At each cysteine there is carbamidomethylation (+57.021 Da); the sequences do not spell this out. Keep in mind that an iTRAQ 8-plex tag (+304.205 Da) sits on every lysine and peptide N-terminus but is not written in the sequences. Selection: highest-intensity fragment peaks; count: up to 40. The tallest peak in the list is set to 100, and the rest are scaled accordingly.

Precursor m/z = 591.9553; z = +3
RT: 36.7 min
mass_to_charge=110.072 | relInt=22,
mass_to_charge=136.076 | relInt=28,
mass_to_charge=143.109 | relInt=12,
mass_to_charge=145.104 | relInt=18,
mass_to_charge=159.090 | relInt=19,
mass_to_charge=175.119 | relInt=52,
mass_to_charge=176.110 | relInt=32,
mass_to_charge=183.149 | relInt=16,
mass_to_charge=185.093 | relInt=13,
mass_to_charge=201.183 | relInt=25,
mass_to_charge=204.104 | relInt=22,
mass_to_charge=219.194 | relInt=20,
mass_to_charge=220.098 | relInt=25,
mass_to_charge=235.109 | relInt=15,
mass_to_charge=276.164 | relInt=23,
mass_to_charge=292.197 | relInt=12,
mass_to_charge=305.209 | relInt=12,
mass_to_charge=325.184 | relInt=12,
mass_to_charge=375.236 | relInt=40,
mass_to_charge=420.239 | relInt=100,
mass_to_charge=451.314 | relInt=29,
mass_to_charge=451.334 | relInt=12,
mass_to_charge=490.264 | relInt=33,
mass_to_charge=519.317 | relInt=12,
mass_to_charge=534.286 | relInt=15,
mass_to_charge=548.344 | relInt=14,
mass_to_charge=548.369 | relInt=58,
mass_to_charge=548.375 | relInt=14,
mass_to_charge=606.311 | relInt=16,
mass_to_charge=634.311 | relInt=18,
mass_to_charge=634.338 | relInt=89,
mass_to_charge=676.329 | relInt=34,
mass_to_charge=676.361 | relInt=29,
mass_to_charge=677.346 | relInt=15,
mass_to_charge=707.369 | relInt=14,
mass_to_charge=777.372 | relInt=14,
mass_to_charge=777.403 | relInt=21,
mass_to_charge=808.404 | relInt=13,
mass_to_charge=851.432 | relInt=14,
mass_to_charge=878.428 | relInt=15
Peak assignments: 159.09 immonium W, 175.12 y1, 375.24 y3, 420.24 b1, 490.26 y4, 519.32 b2, 634.34 b3, 676.33 y5, 777.40 y6, 878.43 y7
Candidate: DVDFDTTWDTVR (very strong)
PTMs: only the fixed ones | Molecular formula: C71[13C]7H116N19[15N]O27 | Theoretical neutral mass: 1772.8524 Da | Intensity explained: 42% | Bonds covered: 9 of 11 | Stretches of unproven order: F4-D5, T10-V11

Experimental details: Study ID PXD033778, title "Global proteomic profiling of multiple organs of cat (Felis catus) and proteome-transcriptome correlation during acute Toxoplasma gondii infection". The origin of the sample is Felis catus. The protease here was trypsin. Acquisition instrument: TripleTOF 5600.